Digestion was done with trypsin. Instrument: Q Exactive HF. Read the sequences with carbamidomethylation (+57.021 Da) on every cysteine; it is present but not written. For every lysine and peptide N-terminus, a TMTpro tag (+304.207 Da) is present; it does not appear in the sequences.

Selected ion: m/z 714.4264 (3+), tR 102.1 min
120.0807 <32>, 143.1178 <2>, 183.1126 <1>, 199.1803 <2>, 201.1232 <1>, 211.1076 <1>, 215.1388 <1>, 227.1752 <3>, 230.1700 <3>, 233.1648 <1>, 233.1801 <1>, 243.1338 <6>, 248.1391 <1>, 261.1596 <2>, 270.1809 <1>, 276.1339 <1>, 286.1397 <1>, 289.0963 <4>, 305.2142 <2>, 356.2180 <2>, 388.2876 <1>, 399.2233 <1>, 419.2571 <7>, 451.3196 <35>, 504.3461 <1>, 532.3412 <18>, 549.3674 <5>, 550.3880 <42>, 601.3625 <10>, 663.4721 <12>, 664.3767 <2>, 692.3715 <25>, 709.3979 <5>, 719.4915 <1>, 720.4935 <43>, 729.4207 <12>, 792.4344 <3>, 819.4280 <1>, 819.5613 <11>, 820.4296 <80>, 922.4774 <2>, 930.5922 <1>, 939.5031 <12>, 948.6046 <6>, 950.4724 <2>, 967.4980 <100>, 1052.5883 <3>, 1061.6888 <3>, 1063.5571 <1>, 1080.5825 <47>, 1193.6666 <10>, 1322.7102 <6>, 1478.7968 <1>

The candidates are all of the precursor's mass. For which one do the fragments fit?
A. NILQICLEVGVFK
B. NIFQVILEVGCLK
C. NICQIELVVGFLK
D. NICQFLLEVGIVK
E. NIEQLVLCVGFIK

Candidate D. Matched b and y fragment ions: 3 for A, 3 for B, 5 for C, 16 for D and 3 for E.

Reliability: 99%
Ions assigned: 120.0807 = Imm-F, 199.1803 = internal LL-CO, 215.1388 = internal LE-CO, 227.1752 = internal LL, 233.1648 = internal FL-CO, 243.1338 = internal LE, 248.1391 = internal QF-CO, 261.1596 = internal FL, 270.1809 = internal VGI, 276.1339 = internal QF, 286.1397 = internal EVG, 289.0963 = internal CQ, 305.2142 = intact tag, 356.2180 = internal LLE, 399.2233 = internal LEVG, 419.2571 = b(1), 451.3196 = y(1), 504.3461 = a(2), 532.3412 = b(2), 550.3880 = y(2), 663.4721 = y(3), 664.3767 = a(3), 692.3715 = b(3), 720.4935 = y(4), 792.4344 = a(4), 819.5613 = y(5), 820.4296 = b(4), 930.5922 = y(6)-H2O, 939.5031 = a(5), 948.6046 = y(6), 950.4724 = b(5)-NH3, 967.4980 = b(5), 1052.5883 = a(6), 1061.6888 = y(7), 1063.5571 = b(6)-NH3, 1080.5825 = b(6), 1193.6666 = b(7), 1322.7102 = b(8), 1478.7968 = b(10)